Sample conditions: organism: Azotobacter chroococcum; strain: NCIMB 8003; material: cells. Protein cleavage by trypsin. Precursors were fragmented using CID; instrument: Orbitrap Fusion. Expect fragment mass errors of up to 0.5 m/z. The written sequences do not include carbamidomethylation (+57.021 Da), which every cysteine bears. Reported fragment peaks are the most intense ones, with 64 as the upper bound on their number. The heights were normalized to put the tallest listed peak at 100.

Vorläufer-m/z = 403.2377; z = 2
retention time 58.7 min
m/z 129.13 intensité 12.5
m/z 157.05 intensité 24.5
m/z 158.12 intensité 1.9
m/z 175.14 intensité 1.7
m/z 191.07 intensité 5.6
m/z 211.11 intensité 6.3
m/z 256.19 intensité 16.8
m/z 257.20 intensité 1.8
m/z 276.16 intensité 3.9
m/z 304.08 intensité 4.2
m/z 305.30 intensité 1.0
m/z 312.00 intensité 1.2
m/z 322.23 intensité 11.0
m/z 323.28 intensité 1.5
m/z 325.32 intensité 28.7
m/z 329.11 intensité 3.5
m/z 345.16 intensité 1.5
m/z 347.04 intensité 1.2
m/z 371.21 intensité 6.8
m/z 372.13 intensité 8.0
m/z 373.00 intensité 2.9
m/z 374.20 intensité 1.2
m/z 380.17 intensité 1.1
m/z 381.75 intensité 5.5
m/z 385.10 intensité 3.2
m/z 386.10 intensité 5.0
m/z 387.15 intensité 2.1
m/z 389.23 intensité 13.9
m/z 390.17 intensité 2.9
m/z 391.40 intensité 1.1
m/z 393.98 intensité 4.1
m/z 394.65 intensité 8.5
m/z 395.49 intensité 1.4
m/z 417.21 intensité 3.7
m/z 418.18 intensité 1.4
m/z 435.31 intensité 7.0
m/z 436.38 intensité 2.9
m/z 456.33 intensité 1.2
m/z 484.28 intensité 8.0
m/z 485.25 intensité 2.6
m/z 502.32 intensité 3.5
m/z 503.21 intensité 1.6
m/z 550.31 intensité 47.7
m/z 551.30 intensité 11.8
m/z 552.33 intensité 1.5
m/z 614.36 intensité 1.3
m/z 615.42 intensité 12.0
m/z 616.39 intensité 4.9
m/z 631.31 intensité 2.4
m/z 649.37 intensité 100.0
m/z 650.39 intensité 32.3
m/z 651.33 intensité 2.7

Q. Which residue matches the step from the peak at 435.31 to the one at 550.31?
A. The two peaks differ by 115.00; this matches aspartate (D), residue mass 115.03.

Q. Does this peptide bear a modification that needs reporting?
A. No, there is none to report.

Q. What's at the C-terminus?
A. Arginine [R].

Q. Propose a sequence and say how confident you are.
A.
1. GVVDLFR, probability 99%

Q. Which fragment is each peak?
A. a2+ = 129.13; b2+ = 157.05; y1+ = 175.14; b3+ = 256.19; y2+ = 322.23; y5++ = 325.32; b4+ = 371.21; y3-H2O+ = 417.21; y3-H2O+ isotope = 418.18; y3+ = 435.31; y3+ isotope = 436.38; b5+ = 484.28; b5+ isotope = 485.25; y4+ = 550.31; y4+ isotope = 551.30; y5+ = 649.37; y5+ isotope = 650.39

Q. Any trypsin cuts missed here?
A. The peptide contains none.

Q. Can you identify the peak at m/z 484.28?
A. You are looking at b5+ at m/z 484.28, which corresponds to the first 5 residues (GVVDL), charge 1+.

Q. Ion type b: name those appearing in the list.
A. b2, b3, b4 and b5.

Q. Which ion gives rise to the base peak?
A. Peak m/z 649.37 -> y5+: the last 5 residues (VDLFR), charge 1+.